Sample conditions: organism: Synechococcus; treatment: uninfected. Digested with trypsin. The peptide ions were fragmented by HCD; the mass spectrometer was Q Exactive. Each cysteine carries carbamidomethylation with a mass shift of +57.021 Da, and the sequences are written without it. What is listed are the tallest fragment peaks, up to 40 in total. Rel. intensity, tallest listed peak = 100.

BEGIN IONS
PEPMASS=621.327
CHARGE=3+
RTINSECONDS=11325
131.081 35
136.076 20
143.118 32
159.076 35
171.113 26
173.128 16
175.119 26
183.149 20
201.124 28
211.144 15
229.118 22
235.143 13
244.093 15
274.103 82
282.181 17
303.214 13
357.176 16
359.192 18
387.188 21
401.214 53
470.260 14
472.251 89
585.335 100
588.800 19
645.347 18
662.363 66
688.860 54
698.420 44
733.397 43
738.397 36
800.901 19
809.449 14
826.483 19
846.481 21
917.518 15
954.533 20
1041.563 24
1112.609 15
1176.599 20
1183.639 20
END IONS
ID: SADLVSLGSDALAPFDRK
Assignment confidence: 0.99
Bond coverage: 11 of 17 | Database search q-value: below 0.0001 | Measured neutral mass: 1860.959 Da | Residues the ladder does not order: S1-A2, G8-D10, P14-D16, R17-K18
Ion assignments:
* 303.214 = y(2)
* 662.363 = y(5)
* 733.397 = y(6)
* 846.481 = y(7)
* 917.518 = y(8)
* 1176.599 = y(11)
* 588.800 = y(11)²⁺
* 645.347 = y(12)²⁺
* 688.860 = y(13)²⁺
* 738.397 = y(14)²⁺
* 159.076 = b(2)
* 274.103 = b(3)
* 387.188 = b(4)
* 401.214 = y(3)-NH3
* 131.081 = a(2)
* 359.192 = a(4)
* 173.128 = internal SL-CO
* 201.124 = internal SL
* 229.118 = internal DL
* 282.181 = internal LAP
Probable co-eluting peptide: GLLDAPIAASGAQLIAPER (3+), giving b(2) 171.113, y(1) 175.119, b(5) 470.260, y(4) 472.251, y(5) 585.335, y(6) 698.420, y(7) 826.483, y(9) 954.533, y(10) 1041.563, y(11) 1112.609, y(12) 1183.639